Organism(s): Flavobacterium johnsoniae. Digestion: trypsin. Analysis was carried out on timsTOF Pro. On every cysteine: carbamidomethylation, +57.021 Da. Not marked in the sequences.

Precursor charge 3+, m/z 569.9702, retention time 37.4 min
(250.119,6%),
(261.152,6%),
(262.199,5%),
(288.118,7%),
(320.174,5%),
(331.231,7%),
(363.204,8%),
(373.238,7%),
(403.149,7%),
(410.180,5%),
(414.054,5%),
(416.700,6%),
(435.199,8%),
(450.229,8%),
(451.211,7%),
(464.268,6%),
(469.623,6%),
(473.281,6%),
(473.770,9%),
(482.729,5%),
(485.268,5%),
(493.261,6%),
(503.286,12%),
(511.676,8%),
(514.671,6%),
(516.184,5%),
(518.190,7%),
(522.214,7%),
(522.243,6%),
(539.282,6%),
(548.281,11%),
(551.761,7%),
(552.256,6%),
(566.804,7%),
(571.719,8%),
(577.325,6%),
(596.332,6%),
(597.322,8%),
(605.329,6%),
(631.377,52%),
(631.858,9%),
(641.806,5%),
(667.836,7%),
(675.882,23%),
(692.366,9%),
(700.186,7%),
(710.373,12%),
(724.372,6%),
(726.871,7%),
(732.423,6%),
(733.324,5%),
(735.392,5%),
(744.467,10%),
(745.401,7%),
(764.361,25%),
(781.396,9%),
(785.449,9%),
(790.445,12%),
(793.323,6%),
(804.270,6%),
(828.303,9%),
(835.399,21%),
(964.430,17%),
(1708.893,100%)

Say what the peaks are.
261.152 = y2+, 288.118 = TDA internal, 320.174 = b2+, 435.199 = b3+, 464.268 = y8-NH3++, 482.729 = b8++, 485.268 = y4-H2O+, 503.286 = y4+, 548.281 = b4+, 631.377 = y5+, 667.836 = b11++, 724.372 = b12++, 744.467 = y6+, 764.361 = b6+, 781.396 = b13++, 835.399 = b7+, 964.430 = b8+

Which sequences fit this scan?
YRDLTDAEIKELNK
P(correct): 0.99

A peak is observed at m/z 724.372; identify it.
mz=724.372; ion=b12++; description=the first 12 residues (YRDLTDAEIKEL), charge 2+

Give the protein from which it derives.
Pseudouridine synthase (Q8RIU2), residues 218 to 231; the same sequence is also encoded elsewhere (other genes: 1).

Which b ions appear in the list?
b2, b3, b4, b6, b7, b8, b11, b12 and b13.